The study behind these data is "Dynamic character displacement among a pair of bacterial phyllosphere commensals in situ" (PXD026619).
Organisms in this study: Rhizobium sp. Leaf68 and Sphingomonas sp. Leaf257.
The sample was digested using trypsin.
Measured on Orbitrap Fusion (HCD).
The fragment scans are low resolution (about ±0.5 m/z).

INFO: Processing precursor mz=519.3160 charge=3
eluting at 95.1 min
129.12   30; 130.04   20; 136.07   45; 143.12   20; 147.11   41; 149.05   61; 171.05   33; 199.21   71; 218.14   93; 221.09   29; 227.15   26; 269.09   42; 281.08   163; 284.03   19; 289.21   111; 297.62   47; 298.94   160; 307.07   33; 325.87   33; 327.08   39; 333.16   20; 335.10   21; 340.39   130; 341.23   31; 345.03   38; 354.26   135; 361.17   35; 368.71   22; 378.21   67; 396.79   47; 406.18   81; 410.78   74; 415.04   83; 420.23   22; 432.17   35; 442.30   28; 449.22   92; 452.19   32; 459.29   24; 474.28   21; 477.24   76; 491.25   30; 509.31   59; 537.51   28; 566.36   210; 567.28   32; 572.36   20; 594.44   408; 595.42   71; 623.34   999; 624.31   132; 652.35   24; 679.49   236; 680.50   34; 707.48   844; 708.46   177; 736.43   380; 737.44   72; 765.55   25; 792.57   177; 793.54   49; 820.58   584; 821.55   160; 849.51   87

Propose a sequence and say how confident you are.
RLGPLGLLLGGGYAAK, 99%

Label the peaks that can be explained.
136.07 = imm. Y; 147.11 = y1; 218.14 = y2; 289.21 = y3; 354.26 = b7 2+; 368.71 = y8 2+; 406.18 = b4-H2O; 410.78 = b8 2+; 452.19 = y4; 491.25 = y5-H2O; 509.31 = y5; 537.51 = b5; 566.36 = y6; 567.28 = y6 iso1; 594.44 = b6; 595.42 = b6 iso1; 623.34 = y7; 624.31 = y7 iso1; 679.49 = a7; 707.48 = b7; 708.46 = b7 iso1; 736.43 = y8; 737.44 = y8 iso1; 792.57 = a8; 820.58 = b8; 821.55 = b8 iso1; 849.51 = y9

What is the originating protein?
Uncharacterized protein (HKX05_08470, A0A7Y7QSZ2, Sphingomonas sanguinis), residues 38 to 53 (other genes whose proteins hold it: 3).

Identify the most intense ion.
m/z 623.34 = y7; the last 7 residues (GGGYAAK), charge 1+.

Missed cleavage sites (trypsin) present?
Missed cleavages: 1; C-terminal to R1.